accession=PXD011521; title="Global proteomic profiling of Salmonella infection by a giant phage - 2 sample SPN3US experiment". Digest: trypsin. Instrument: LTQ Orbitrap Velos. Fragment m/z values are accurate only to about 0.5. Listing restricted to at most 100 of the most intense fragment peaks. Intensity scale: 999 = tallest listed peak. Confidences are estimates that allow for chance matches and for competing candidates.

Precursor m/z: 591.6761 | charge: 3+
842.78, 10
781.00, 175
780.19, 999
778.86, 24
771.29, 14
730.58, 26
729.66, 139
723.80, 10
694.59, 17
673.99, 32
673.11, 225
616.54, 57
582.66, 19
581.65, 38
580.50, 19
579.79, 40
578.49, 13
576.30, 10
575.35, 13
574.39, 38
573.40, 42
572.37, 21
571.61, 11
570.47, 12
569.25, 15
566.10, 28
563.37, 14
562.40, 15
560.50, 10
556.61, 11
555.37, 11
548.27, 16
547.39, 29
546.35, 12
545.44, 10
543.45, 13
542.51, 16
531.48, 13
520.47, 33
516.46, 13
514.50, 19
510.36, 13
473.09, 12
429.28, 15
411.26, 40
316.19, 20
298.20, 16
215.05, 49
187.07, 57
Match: DVTIITVSSYIAHLLK, probability 99%
Chemical formula: C82H137N19O24
Monoisotopic mass: 1772.0084 Da
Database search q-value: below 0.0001
Precursor neutral mass: 1772.006 Da
Ions assigned:
| m/z | ion |
|---|---|
| 581.65 | y5 |
| 566.10 | y10 2+ |
| 616.54 | y11 2+ |
| 673.11 | y12 2+ |
| 729.66 | y13 2+ |
| 780.19 | y14 2+ |
| 520.47 | y14 3+ |
| 215.05 | b2 |
| 582.66 | y5 M+1 |